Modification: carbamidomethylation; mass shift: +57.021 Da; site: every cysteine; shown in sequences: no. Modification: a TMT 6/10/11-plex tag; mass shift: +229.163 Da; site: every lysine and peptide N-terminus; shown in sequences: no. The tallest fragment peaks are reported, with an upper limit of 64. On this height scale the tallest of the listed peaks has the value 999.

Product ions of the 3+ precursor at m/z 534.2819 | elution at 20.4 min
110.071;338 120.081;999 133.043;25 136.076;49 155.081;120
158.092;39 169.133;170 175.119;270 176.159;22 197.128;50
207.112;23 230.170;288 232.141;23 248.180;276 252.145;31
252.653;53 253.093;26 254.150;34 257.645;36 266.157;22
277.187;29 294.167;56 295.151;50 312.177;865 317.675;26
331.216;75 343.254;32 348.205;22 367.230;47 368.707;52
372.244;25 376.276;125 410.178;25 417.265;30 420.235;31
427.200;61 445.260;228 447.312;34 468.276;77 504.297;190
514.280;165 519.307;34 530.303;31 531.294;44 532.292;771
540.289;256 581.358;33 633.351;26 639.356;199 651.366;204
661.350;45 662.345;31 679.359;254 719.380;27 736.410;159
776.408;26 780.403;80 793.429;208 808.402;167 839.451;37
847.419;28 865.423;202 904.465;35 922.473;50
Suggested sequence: TNSFEGPVLDHR
Certainty: confident
Close rivals: none
Molecular formula: C67[13C]4H110N19[15N]O22
Monoisotopic mass: 1599.8208 Da
Mass error: +1.9 ppm
Explained intensity: 85%
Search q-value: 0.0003
Organism: Homo sapiens
Precursor neutral mass: 1599.824 Da
Cleavage: one end was not made by the enzyme
Residues whose order the peaks leave open: none
Labelled peaks:
- 110.071: imm. H
- 120.081: imm. F
- 155.081: internal GP
- 158.092: y1-NH3
- 169.133: internal PV-CO
- 175.119: y1
- 197.128: internal PV
- 230.170: cleaved tag
- 253.093: internal DH
- 254.150: internal GPV
- 294.167: y2-H2O
- 295.151: y2-NH3
- 312.177: y2
- 331.216: b1
- 368.707: y6²⁺
- 410.178: y3-NH3
- 417.265: a2
- 427.200: y3
- 445.260: b2
- 504.297: a3
- 514.280: b3-H2O
- 532.292: b3
- 540.289: y4
- 639.356: y5
- 651.366: a4
- 661.350: b4-H2O
- 679.359: b4
- 719.380: y6-NH3
- 736.410: y6
- 776.408: y7-NH3
- 780.403: a5
- 793.429: y7
- 808.402: b5
- 847.419: b6-H2O
- 865.423: b6
- 904.465: y8-H2O
- 922.473: y8

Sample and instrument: Sample from Homo sapiens. Sample conditions: material: vitreous humor. enzyme=trypsin. Data were collected with HCD fragmentation on Orbitrap Exploris 480.